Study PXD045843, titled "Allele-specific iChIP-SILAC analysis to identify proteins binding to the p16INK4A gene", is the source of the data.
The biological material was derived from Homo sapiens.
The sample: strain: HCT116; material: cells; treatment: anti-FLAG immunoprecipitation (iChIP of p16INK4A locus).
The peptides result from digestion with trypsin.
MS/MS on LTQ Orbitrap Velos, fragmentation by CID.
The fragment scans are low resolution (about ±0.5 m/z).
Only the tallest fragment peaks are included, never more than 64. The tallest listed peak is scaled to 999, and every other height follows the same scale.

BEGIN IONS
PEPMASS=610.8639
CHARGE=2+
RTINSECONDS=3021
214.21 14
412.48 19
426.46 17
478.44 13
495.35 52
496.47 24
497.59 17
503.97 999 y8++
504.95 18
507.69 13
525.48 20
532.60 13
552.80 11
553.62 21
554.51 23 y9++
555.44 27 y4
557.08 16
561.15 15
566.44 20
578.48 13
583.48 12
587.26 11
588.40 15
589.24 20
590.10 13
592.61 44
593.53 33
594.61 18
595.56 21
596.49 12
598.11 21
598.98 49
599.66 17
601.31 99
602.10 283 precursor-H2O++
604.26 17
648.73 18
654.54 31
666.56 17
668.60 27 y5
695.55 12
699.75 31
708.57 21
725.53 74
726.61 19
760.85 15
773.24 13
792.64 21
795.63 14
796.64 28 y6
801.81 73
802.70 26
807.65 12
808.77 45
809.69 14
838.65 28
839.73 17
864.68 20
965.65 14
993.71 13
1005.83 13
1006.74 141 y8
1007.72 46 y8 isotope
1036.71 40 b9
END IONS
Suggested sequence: LTPLQLEIQR[Label:13C(6)15N(4)] (confidence 98%)
PTMs: a heavy SILAC label on R10
Explained intensity: 56%
Bonds covered: 6 of 9
From protein: Cell cycle and apoptosis regulator protein 2 (CCAR2, Q8N163)
Taxon: Homo sapiens
Observed mass: 1219.713 Da
Order not shown by the fragments: P3-L4, E7-Q9